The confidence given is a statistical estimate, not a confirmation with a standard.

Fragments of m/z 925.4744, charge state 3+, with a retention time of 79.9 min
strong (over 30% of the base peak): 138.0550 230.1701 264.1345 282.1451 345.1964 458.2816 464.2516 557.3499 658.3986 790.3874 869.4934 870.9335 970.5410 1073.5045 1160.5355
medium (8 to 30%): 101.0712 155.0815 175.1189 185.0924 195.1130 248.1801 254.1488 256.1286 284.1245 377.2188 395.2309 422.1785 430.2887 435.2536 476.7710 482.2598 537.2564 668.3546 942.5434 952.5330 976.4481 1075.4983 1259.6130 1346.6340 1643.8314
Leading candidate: [TMT6plex]-DIVMTQTPLSLSVSPGEPASISC[Carbamidomethyl]R
Reliability: fairly confident, 90%
Other possibilities: n/a
Formula: C115[13C]4H201N30[15N]O40S2 | Share of listed intensity explained: 48% | Bonds covered: 11 of 23 | Residues whose order the peaks leave open: M4-L11, G16-E17, P18-I21, S22-C23
Interpreted peaks:
101.0712	Imm-Q
175.1189	y(1)
230.1701	cleaved tag
256.1286	internal PAS
284.1245	internal PGE
345.1964	b(1)
422.1785	y(3)
430.2887	a(2)
458.2816	b(2)
537.2564	y(10)(2+)
557.3499	b(3)
790.3874	y(7)
976.4481	y(9)
1073.5045	y(10)
1160.5355	y(11)
1259.6130	y(12)
1346.6340	y(13)

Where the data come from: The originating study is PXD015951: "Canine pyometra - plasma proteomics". The sample analysed here came from Canis lupus familiaris. The proteins underwent trypsin digestion. Acquired on Q Exactive Plus.